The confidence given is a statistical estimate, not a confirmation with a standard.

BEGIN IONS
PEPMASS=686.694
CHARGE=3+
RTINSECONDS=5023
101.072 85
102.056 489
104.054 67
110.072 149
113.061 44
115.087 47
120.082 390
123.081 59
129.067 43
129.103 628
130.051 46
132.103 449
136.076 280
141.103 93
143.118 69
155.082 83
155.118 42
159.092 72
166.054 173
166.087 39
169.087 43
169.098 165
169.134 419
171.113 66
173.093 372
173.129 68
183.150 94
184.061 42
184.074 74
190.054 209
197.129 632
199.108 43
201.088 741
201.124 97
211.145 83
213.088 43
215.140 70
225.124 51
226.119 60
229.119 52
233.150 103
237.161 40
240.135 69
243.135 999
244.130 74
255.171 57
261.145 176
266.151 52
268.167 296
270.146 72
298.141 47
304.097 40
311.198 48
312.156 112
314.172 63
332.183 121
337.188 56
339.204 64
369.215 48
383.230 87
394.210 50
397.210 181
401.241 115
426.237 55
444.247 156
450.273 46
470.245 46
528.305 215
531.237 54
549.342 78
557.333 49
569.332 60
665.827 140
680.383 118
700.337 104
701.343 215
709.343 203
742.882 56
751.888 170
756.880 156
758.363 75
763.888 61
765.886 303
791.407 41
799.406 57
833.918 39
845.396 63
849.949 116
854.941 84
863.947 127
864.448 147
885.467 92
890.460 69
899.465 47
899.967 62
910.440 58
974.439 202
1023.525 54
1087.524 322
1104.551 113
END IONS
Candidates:
  [Acetyl]-M[Oxidation]NARGLGSELKDSIPVAEL | secure
Modified residues: acetylation on the N-terminus and oxidation on M1; Molecular formula: C87H148N24O31S; Theoretical neutral mass: 2057.0463 Da; Intensity explained: 43%; Cleavages seen: 14 of 18; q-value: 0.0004; Protein: Proteasome maturation protein (Pomp, Q9CQT5); Residues the ladder does not order: A3-R4, G5-L6, K11-D12, P15-V16
Labelled peaks:
102.06,imm E
104.05,imm M
132.10,y1
190.05,b1
243.14,y2-H2O
261.15,y2
268.17,int. PVA
304.10,b2
314.17,y3-H2O
332.18,y3
397.21,int. PVAE
444.25,int. LKDS
528.31,y5
531.24,b4
665.83,b12²⁺
700.34,b13-H2O²⁺
701.34,b6
709.34,b13²⁺
756.88,b14-H2O²⁺
758.36,b7
765.89,b14²⁺
845.40,b8
854.94,b16-H2O²⁺
863.95,b16²⁺
864.45,b16²⁺+i
890.46,b17-H2O²⁺
899.47,b17²⁺
899.97,b17²⁺+i
910.44,b9-CH4SO
974.44,b9
1023.53,b10-CH4SO
1087.52,b10

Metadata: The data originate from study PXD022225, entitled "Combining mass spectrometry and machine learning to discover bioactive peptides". Sample origin: Mus musculus. Recorded for this sample: material: brain; strain: C57BL/KS; genotype: Lepr db/+; health: lean control; time: age 15 weeks. These are peptides measured without any protease digest. The data were collected using HCD fragmentation.